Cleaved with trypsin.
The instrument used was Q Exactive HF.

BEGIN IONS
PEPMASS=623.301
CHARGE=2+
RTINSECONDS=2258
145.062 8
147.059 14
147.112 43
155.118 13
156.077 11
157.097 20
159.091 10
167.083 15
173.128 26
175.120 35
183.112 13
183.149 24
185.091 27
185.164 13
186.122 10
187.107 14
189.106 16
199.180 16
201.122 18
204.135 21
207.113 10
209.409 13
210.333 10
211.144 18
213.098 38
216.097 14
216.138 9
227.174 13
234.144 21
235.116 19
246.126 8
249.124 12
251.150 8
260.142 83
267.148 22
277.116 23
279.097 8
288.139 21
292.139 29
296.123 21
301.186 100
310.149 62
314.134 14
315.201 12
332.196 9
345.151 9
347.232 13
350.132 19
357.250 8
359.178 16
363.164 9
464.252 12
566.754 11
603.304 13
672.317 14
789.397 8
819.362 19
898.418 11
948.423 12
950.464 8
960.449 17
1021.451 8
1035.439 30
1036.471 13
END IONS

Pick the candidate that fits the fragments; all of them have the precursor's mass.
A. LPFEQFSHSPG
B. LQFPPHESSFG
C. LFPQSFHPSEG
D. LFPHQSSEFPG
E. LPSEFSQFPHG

Which one? E, LPSEFSQFPHG. Count of matched b and y ions: 3 for A, 1 for B, 1 for C, 1 for D and 8 for E.

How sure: secure
Marked peaks:
- a2, 183.149
- b2, 211.144
- y2, 213.098
- y3-H2O, 292.139
- y3, 310.149
- y10++, 566.754
- y6, 672.317
- y7, 819.362
- y8, 948.423
- y9, 1035.439